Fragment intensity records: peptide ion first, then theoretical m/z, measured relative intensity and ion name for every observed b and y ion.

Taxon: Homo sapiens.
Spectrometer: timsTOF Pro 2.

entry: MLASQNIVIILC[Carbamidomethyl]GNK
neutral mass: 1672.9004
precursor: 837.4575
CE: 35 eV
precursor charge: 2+
316.17 (3481) "b3+"
318.18 (4197) "y3+"
403.20 (4062) "b4+"
478.21 (5312) "y4+"
531.26 (5132) "b5+"
591.29 (7900) "y5+"
645.30 (7319) "b6+"
704.38 (6475) "y6+"
758.39 (9556) "b7+"
817.46 (10000) "y7+"
857.45 (3616) "b8+"
916.53 (3616) "y8+"
1029.61 (1384) "y9+"
1143.66 (2366) "y10+"
1196.71 (4241) "b11+"
1271.71 (3572) "y11+"
1358.75 (2411) "y12+"
1429.78 (6650) "y13+"

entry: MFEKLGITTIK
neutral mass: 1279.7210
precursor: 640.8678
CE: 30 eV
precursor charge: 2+
279.12 (7485) "b2+"
361.24 (6289) "y3+"
408.16 (8677) "b3+"
462.29 (9272) "y4+"
575.38 (3245) "y5+"
632.40 (10000) "y6+"
649.34 (8809) "b5+"
706.36 (5034) "b6+"
745.48 (9009) "y7+"
873.58 (6821) "y8+"
920.49 (9668) "b8+"
1002.62 (7549) "y9+"
1021.54 (7485) "b9+"
1134.62 (5894) "b10+"
1149.69 (1987) "y10+"

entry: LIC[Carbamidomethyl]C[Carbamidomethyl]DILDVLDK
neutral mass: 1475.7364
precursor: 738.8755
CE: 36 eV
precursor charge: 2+
262.14 (7847) "y2+"
375.22 (3706) "y3+"
387.21 (10000) "b3+"
474.29 (5259) "y4+"
589.32 (7153) "y5+"
662.26 (6294) "b5+"
702.40 (5864) "y6+"
815.49 (9912) "y7+"
930.51 (8276) "y8+"
1003.46 (7671) "b8+"
1090.54 (6982) "y9+"
1250.58 (8018) "y10+"

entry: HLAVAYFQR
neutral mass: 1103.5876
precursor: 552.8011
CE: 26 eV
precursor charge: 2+
421.26 (2006) "b4+"
613.31 (4893) "y4+"
684.35 (2766) "y5+"
783.41 (6138) "y6+"
802.42 (2856) "b7+"
854.45 (10000) "y7+"
967.54 (5591) "y8+"

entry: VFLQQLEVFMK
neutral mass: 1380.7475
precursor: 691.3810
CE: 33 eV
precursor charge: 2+
247.14 (6895) "b2+"
278.15 (2720) "y2+"
360.23 (3765) "b3+"
425.22 (4863) "y3+"
488.29 (4094) "b4+"
524.29 (4204) "y4+"
616.35 (3022) "b5+"
653.33 (3875) "y5+"
729.43 (2032) "b6+"
766.42 (5083) "y6+"
858.47 (4148) "b7+"
894.48 (9478) "y7+"
957.54 (2335) "b8+"
1022.53 (10000) "y8+"
1104.61 (1923) "b9+"
1135.62 (4341) "y9+"
1282.69 (1841) "y10+"

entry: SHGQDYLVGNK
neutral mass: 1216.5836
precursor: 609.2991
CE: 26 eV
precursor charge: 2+
225.10 (4316) "b2+"
261.16 (1754) "y2+"
282.12 (1583) "b3+"
318.18 (3198) "y3+"
410.18 (2205) "b4+"
417.25 (3618) "y4+"
525.21 (2081) "b5+"
530.33 (2578) "y5+"
688.27 (1740) "b6+"
693.39 (2003) "y6+"
801.35 (1863) "b7+"
808.42 (1646) "y7+"
900.42 (3835) "b8+"
936.48 (885) "y8+"
957.44 (916) "b9+"
993.50 (10000) "y9+"
1071.49 (885) "b10+"

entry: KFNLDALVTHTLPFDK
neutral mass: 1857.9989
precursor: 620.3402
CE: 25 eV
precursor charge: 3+
409.21 (5591) "y3+"
479.75 (6636) "y8++"
506.26 (6064) "y4+"
618.32 (4028) "b5+"
620.84 (7964) "b11++"
621.35 (10000) "y11++"
720.39 (3508) "y6+"
735.40 (6064) "y13++"
792.43 (6729) "y14++"
802.45 (4880) "b7+"
857.45 (3555) "y7+"
865.96 (5640) "y15++"
901.51 (6538) "b8+"
958.50 (2465) "y8+"
1002.56 (1754) "b9+"
1057.57 (1991) "y9+"

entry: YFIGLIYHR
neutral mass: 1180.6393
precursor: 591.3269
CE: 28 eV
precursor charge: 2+
311.14 (2686) "b2+"
312.18 (2125) "y2+"
424.22 (1796) "b3+"
475.24 (1796) "y3+"
481.24 (165) "b4+"
588.33 (3296) "y4+"
594.33 (2356) "b5+"
701.41 (1664) "y5+"
707.41 (1153) "b6+"
758.43 (10000) "y6+"
871.51 (5801) "y7+"
1007.53 (1862) "b8+"
1018.58 (1136) "y8+"

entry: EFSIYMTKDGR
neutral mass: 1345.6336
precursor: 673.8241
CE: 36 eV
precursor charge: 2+
232.14 (1075) "y2+"
277.12 (3271) "b2+"
347.17 (4954) "y3+"
364.15 (3271) "b3+"
475.26 (1589) "y4+"
477.23 (4485) "b4+"
576.31 (9580) "y5+"
640.30 (4534) "b5+"
707.35 (9487) "y6+"
771.34 (4346) "b6+"
870.41 (10000) "y7+"
872.39 (3645) "b7+"
983.50 (3364) "y8+"
1070.53 (5376) "y9+"
1115.51 (2664) "b9+"
1217.60 (2290) "y10+"

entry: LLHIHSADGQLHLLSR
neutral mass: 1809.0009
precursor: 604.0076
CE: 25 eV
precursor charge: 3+
364.23 (5386) "b3+"
462.27 (10000) "y8++"
488.32 (6074) "y4+"
536.78 (6440) "b10++"
598.82 (8540) "y11++"
625.38 (6392) "y5+"
661.85 (3608) "b12++"
667.35 (6118) "y12++"
723.89 (4521) "y13++"
774.94 (8770) "b14++"
792.42 (7578) "y14++"
887.47 (5845) "b8+"
1038.57 (4521) "y9+"
1072.55 (5298) "b10+"

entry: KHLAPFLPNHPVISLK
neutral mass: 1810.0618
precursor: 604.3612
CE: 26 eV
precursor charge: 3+
347.23 (7158) "y3+"
379.25 (5928) "b3+"
450.28 (4631) "b4+"
452.77 (4841) "b8++"
460.31 (3228) "y4+"
502.80 (10000) "y9++"
559.34 (6528) "y10++"
559.38 (4456) "y5+"
578.32 (4773) "b10++"
656.43 (7612) "y6+"
676.39 (6914) "b12++"
681.40 (5229) "y12++"
694.40 (8525) "b6+"
716.92 (3826) "y13++"
773.46 (1263) "y14++"
776.44 (6738) "b14++"
793.49 (3613) "y7+"
807.49 (5264) "b7+"
832.99 (5928) "b15++"
841.99 (4597) "y15++"
1004.59 (2561) "y9+"
1018.58 (3333) "b9+"
1155.64 (2351) "b10+"

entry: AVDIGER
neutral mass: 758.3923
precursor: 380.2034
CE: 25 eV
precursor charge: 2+
286.14 (3047) "b3+"
304.16 (4443) "y2+"
361.18 (3777) "y3+"
474.27 (5269) "y4+"
589.29 (10000) "y5+"
688.36 (2539) "y6+"